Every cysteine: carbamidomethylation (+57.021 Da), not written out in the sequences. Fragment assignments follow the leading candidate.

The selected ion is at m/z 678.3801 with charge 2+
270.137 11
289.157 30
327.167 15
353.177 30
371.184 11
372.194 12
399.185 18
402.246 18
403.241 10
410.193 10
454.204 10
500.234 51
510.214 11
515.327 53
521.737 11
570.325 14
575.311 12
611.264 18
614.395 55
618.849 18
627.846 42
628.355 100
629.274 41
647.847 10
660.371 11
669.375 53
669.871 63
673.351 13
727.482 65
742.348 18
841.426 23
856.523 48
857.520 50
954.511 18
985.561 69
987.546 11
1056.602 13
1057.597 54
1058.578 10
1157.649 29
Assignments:
* 289.16 = y2 +NR
* 402.25 = y3 +I
* 515.33 = y4 +L
* 614.40 = y5 +V
* 727.48 = y6 +I
* 856.52 = y7 +E
* 985.56 = y8 +E
* 1056.60 = y9 +A
* 1157.65 = y10 +T
* 627.85 = y11^2+ +P
* 500.23 = b5
* 629.27 = b6 +E
* 742.35 = b7 +I
* 841.43 = b8 +V
* 954.51 = b9 +L
* 570.33 = y10-18^2+
* 618.85 = y11-18^2+
* 353.18 = b4-18
* 611.26 = b6-18
* 669.38 = precursor-18^2+
* 669.87 = precursor-17^2+
* 399.19 = internal PTAE
* 857.52 = y7 M+1
ID: TPTAEEIVLINR
Certainty: 99%
Mods: none
Matched intensity: 72%
Source protein: Head-to-tail adaptor (15, Q9B0A6)
Protein positions: 17-28
Species: Mycobacterium phage

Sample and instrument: Derived from Mycobacterium phage Bxb1. The sample: material: purified phage particles; extract: SDS lysate, S-trap tryptic digest. Digestion of the proteins employed trypsin. Spectrometer: timsTOF Pro 2.